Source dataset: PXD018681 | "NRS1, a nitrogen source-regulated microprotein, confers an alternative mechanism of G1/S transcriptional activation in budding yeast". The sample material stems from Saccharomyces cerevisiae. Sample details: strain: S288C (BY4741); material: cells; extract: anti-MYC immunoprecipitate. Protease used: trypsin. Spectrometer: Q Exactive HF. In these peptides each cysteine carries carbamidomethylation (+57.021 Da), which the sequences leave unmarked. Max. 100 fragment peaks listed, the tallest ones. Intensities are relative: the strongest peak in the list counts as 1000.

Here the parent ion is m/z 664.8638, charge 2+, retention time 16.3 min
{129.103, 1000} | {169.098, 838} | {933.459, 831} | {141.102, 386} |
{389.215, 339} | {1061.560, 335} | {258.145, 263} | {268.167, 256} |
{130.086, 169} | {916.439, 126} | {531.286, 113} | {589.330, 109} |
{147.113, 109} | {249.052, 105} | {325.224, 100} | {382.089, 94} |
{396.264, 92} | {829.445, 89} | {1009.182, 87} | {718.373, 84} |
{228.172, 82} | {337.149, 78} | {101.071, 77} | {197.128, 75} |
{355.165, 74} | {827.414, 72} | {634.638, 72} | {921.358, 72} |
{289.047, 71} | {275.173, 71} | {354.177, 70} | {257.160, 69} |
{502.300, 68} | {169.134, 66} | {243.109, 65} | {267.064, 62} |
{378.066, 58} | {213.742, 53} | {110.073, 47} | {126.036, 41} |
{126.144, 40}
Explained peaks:
- y1-H2O, 129.103
- b2, 169.098
- y8, 933.459
- a2, 141.102
- y3, 389.215
- y9, 1061.560
- y2-NH3, 258.145
- b3, 268.167
- y1-NH3, 130.086
- y8-NH3, 916.439
- y9²⁺, 531.286
- y5, 589.330
- y1, 147.113
- internal PVK, 325.224
- b4, 396.264
- y6, 718.373
- internal VK, 228.172
- Imm-Q, 101.071
- internal PV, 197.128
- b8, 827.414
- y2, 275.173
- y2-H2O, 257.160
- y4, 502.300
- internal PV-CO, 169.134
- internal NQ, 243.109
Peptide candidates: {"APVKSQESINQK": "high, 99%"}
Formula: C56H97N17O20
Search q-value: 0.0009
Protein match: Large ribosomal subunit protein eL30 (RPL30, P14120)
Species: Saccharomyces cerevisiae
Residues the ladder does not order: A1-P2, S5-Q6